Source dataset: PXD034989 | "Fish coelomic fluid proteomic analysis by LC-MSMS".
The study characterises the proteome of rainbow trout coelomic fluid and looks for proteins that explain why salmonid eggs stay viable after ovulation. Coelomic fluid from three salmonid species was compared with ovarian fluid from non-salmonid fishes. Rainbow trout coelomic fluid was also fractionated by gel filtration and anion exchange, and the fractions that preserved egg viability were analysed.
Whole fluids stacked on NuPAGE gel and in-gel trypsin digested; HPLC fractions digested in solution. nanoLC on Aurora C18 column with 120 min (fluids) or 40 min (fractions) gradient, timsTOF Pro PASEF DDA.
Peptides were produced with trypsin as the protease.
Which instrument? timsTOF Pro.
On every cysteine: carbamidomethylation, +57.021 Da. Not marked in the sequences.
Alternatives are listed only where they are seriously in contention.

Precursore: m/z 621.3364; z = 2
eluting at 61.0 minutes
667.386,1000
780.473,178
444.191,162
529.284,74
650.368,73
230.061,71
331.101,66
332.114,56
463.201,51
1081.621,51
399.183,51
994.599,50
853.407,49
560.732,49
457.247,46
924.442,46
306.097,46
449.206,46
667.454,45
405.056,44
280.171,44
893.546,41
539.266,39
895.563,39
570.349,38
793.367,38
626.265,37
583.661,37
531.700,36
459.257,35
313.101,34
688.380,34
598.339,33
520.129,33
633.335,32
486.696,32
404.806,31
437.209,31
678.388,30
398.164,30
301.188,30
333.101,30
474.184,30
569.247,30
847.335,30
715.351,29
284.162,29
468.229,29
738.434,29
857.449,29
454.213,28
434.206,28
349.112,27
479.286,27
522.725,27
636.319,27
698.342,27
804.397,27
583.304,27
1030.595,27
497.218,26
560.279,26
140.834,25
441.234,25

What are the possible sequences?
CSTLLPIPGAGR
Est. probability: 99%

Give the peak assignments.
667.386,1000 [y7]
780.473,178 [y8]
444.191,162 [b4-18]
529.284,74 [?]
650.368,73 [y7-17]
230.061,71 [b2-18]
331.101,66 [b3-18]
332.114,56 [?]
463.201,51 [?]
1081.621,51 [y11]
399.183,51 [?]
994.599,50 [y10]
853.407,49 [?]
560.732,49 [?]
457.247,46 [y5]
924.442,46 [?]
306.097,46 [?]
449.206,46 [?]
667.454,45 [?]
405.056,44 [?]
280.171,44 [?]
893.546,41 [y9]
539.266,39 [?]
895.563,39 [?]
570.349,38 [?]
793.367,38 [?]
626.265,37 [?]
583.661,37 [?]
531.700,36 [?]
459.257,35 [?]
313.101,34 [?]
688.380,34 [?]
598.339,33 [?]
520.129,33 [?]
633.335,32 [?]
486.696,32 [?]
404.806,31 [?]
437.209,31 [?]
678.388,30 [?]
398.164,30 [?]
301.188,30 [?]
333.101,30 [?]
474.184,30 [?]
569.247,30 [?]
847.335,30 [?]
715.351,29 [?]
284.162,29 [?]
468.229,29 [?]
738.434,29 [?]
857.449,29 [?]
454.213,28 [?]
434.206,28 [?]
349.112,27 [b3]
479.286,27 [?]
522.725,27 [?]
636.319,27 [?]
698.342,27 [?]
804.397,27 [?]
583.304,27 [?]
1030.595,27 [?]
497.218,26 [?]
560.279,26 [?]
140.834,25 [?]
441.234,25 [?]